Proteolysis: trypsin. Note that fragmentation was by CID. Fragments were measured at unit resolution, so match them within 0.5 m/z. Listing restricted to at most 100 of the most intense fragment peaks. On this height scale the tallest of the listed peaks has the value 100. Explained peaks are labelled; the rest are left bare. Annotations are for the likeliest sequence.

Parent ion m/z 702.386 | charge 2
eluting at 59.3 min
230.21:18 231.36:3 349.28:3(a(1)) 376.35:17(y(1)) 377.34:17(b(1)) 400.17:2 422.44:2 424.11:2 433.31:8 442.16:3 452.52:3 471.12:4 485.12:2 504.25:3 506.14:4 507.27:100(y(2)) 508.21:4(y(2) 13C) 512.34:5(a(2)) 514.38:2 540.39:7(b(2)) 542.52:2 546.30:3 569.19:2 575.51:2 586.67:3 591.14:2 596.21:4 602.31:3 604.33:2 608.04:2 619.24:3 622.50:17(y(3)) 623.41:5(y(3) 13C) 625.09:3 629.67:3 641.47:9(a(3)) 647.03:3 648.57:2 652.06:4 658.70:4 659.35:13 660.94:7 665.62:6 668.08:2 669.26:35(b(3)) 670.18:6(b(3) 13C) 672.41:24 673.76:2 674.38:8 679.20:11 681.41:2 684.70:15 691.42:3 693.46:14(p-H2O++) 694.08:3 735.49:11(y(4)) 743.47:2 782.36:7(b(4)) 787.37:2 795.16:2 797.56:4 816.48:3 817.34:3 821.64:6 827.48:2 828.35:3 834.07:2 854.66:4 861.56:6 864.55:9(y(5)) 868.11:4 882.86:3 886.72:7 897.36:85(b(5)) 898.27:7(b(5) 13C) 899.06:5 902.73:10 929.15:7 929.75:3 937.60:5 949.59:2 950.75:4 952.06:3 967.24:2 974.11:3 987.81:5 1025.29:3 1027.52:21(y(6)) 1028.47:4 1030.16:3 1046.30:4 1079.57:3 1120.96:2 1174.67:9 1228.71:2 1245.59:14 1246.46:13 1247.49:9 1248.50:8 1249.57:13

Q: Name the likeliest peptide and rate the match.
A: {"[TMT6plex]-FYEIDMK[TMT6plex]": 0.99}

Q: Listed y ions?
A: y1, y2, y3, y4, y5 and y6.